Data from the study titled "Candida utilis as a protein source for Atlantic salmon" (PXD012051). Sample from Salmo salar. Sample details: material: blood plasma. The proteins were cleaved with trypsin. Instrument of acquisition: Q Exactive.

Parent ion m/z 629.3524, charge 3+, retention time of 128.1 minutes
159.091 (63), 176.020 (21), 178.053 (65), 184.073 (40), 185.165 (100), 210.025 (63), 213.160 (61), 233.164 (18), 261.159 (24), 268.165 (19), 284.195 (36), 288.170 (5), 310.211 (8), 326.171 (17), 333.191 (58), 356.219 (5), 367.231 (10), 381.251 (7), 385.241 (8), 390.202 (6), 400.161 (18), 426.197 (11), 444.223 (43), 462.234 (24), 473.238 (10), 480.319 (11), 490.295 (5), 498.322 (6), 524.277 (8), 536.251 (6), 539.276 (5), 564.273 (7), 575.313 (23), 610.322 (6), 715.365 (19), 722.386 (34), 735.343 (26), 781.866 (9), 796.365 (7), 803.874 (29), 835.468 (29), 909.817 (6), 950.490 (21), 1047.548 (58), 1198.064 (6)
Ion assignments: 333.191: y2, 462.234: y3, 575.313: y4, 722.386: y5, 835.468: y6, 950.490: y7, 1047.548: y8, 524.277: y8++, 213.160: b2, 284.195: b3, 498.322: b5, 444.223: y3-H2O, 480.319: b5-H2O, 185.165: a2, 233.164: int(LF-CO), 261.159: int(LF), 326.171: int(PDL), 385.241: int(VAIT), 390.202: int(FIE), 473.238: int(PDLF), 715.365: int(PDLFIE), 159.091: W immonium
Top candidate: IVAITLNNPDLFIEWK [99%]
Calculated monoisotopic mass: 1885.0349 Da; Precursor mass error: +0.2 ppm; Organism: Salmo salar; Measured neutral mass: 1885.035 Da